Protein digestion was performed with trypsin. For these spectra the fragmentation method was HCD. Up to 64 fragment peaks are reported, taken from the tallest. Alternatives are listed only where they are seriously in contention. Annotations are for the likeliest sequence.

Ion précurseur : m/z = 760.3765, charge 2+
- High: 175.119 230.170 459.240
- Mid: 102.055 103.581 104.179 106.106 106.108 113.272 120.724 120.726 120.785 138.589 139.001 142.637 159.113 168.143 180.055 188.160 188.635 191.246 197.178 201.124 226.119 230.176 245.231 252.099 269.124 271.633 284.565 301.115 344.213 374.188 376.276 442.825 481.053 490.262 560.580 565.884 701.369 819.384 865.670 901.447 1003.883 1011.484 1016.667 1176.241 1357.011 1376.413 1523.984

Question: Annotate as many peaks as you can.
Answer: {"y1": 175.12, "y4": 490.26, "y7": 819.38, "b1": 344.21, "b2": 459.24, "b4": 701.37, "b6": 901.45, "immonium E": 102.06, "cleaved tag": 230.17}

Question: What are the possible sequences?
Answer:
1. [TMT6plex]-NDIEAEESVER, confident, 99%

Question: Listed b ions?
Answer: b1, b2, b4 and b6.

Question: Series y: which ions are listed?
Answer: y1, y4 and y7.

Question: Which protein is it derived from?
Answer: LD25668p (east-RB, D0Z755), residues 942 to 952; the same sequence is also encoded elsewhere (other genes: 1).

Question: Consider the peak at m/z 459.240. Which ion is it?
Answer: The ion b2 accounts for m/z 459.240: the first 2 residues (ND), charge 1+.